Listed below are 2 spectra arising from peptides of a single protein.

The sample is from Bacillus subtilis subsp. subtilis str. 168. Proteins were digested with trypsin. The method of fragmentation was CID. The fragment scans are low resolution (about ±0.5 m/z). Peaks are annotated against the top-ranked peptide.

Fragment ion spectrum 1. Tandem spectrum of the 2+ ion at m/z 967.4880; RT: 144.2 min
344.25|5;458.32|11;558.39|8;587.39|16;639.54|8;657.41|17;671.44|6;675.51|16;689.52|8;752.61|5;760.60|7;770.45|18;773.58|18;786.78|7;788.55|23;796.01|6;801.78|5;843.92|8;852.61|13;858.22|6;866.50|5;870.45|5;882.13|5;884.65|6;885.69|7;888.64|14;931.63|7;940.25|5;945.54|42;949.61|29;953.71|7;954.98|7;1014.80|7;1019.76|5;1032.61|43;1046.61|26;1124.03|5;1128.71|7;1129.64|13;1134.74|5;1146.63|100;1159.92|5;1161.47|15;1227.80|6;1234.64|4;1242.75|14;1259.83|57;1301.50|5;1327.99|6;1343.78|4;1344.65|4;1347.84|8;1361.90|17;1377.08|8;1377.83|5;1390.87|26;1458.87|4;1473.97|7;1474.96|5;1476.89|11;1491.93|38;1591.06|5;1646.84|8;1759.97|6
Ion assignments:
mz,ion
458.32,y4
587.39,y5
773.58,y6
888.64,y7
945.54,y8
1032.61,y9
1146.63,y10
1259.83,y11
1390.87,y12
1491.93,y13
1591.06,y14
796.01,y14++
852.61,y15++
344.25,b3
675.51,b6
788.55,b7
1046.61,b10
1161.47,b11
1347.84,b12
1476.89,b13
1646.84,b15
1759.97,b16
870.45,y7-H2O
1014.80,y9-H2O
1128.71,y10-H2O
1129.64,y10-NH3
1242.75,y11-NH3
1473.97,y13-H2O
657.41,b6-H2O
770.45,b7-H2O
884.65,b8-H2O
885.69,b8-NH3
1458.87,b13-H2O
760.60,a7
First choice: TELVTMINSGDWEGLLR
Chance of being right: 99%

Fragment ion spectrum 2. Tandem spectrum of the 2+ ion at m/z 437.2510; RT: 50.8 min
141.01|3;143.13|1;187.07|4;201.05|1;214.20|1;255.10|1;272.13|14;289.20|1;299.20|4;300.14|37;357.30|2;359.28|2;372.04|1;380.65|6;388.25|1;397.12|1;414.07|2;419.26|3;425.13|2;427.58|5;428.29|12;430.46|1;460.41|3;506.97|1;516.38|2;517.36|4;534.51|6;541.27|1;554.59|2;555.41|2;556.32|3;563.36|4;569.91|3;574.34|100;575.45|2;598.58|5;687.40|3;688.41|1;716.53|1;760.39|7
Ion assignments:
mz,ion
359.28,y3
460.41,y4
517.36,y5
574.34,y6
760.39,y7
380.65,y7++
300.14,b2
556.32,y6-H2O
272.13,a2
428.29,parent-H2O++
575.45,y6 M+1
First choice: IWGGTALR
Chance of being right: 99%

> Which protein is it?
Putative mannose-6-phosphate isomerase YvyI (yvyI, P39841).

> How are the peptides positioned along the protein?
IWGGTALR (16-23), TELVTMINSGDWEGLLR (139-155).

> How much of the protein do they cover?
25 of the 316 residues, or 8%.